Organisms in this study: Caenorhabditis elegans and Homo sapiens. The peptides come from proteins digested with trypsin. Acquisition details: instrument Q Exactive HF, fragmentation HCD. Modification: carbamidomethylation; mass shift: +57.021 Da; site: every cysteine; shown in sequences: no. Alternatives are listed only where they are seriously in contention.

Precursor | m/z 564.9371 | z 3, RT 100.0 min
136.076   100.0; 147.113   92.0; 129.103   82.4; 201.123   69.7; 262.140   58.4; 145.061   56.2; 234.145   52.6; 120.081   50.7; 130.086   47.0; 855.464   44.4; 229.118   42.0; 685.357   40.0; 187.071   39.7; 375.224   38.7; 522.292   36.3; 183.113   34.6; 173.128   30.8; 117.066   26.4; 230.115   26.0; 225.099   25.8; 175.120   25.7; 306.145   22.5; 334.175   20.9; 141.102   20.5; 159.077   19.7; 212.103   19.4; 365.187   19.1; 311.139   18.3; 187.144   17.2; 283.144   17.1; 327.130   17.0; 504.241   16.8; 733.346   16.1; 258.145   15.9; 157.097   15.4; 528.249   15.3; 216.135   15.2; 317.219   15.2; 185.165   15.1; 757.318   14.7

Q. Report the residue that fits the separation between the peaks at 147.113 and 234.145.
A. The difference is 87.032, which corresponds to serine (S), residue mass 87.032.

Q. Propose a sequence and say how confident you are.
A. LDTQLDHLNDYMSK (99%)

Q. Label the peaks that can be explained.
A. {"129.103": "y1-H2O", "130.086": "y1-NH3", "136.076": "Imm-Y", "147.113": "y1", "201.123": "a2", "216.135": "y2-H2O", "229.118": "b2", "234.145": "y2", "365.187": "y3", "528.249": "y4", "757.318": "y6"}

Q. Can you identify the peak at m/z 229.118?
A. That peak, m/z 229.118, is b2: the first 2 residues (LD), charge 1+.

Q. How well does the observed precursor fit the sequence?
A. Error +4.1 ppm vs. calculated m/z 564.9348.